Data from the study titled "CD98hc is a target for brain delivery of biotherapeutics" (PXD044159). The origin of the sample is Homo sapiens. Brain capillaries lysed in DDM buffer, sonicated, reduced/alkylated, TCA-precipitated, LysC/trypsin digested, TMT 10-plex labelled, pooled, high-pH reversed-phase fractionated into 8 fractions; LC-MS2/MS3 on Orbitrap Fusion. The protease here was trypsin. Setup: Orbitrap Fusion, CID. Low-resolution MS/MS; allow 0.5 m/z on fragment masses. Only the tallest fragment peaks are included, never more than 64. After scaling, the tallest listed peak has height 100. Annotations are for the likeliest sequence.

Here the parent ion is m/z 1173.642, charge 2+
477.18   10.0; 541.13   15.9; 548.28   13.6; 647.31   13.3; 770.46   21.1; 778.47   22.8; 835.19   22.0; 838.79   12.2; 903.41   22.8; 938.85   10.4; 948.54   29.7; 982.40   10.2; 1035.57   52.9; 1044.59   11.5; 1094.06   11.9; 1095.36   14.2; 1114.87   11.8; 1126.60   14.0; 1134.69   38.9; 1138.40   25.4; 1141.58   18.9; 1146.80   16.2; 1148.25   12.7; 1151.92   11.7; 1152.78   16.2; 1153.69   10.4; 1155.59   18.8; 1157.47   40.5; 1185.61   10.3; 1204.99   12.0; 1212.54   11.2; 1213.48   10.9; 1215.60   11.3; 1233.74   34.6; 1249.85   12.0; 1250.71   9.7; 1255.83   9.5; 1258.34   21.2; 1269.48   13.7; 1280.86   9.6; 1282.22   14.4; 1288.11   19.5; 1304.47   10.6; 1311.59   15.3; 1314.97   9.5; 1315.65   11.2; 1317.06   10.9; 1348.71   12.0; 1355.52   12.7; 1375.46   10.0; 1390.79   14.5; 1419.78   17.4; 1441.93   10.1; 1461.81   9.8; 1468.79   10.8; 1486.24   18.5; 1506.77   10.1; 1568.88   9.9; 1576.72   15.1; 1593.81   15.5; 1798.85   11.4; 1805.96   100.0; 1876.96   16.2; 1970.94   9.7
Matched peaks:
| m/z | ion |
|---|---|
| 477.18 | y2 |
| 541.13 | b5 |
| 548.28 | y3 |
| 647.31 | y4 |
| 778.47 | y5 |
| 903.41 | y16^2+ |
| 948.54 | y7 |
| 1035.57 | y8 |
| 1134.69 | y9 |
| 1212.54 | b12 |
| 1233.74 | y10 |
| 1311.59 | b13 |
| 1419.78 | y12 |
| 1506.77 | y13 |
| 1568.88 | b16 |
| 1593.81 | y14 |
| 1798.85 | b18 |
| 1805.96 | y16 |
| 1876.96 | y17 |
| 1970.94 | b20 |
Suggested sequence: EINLAPDSSSVVVSGLMVATK(tmt), probability 0.99
Modified residues: a TMT 6/10/11-plex tag on K21 | Chemical formula: C99[13C]4H177N24[15N]O34S | Backbone bonds with an ion: 14 of 20 | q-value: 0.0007 | Protein match: Fibronectin (FN1, P02751) | Protein's organism: Homo sapiens | Neutral mass: 2345.269 Da